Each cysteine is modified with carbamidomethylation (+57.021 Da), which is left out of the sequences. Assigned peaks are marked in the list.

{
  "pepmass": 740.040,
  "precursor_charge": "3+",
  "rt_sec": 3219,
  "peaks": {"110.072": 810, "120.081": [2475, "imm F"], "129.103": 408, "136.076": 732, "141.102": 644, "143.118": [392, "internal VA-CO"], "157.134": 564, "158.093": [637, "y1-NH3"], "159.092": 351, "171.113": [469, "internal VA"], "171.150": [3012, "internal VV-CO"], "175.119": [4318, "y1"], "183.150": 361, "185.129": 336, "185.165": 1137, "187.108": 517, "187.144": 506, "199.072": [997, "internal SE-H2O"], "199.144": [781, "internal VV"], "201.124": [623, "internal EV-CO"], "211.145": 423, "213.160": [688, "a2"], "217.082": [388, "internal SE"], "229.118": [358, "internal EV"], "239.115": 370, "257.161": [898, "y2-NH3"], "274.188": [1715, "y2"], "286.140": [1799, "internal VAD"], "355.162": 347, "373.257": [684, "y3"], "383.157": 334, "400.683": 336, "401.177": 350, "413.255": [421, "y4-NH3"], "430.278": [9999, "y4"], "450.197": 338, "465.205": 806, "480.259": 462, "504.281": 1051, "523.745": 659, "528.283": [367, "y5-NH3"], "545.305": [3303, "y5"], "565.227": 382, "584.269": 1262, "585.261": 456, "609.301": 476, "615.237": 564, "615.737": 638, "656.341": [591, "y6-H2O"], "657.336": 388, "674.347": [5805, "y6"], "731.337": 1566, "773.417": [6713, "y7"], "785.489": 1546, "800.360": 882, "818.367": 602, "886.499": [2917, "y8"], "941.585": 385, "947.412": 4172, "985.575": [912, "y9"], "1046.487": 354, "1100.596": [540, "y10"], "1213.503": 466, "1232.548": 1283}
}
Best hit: (ac)-VVNDDFSEVADVLVEDGVVR
Confidence in the match: 90%
Share of listed intensity explained: 66%
Protein match: Dihydropyrimidinase (DPYS, Q14117)
Protein positions: 14-33
Neutral mass: 2217.098 Da

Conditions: Sample from Homo sapiens. The peptides result from digestion with trypsin. Acquired with HCD fragmentation.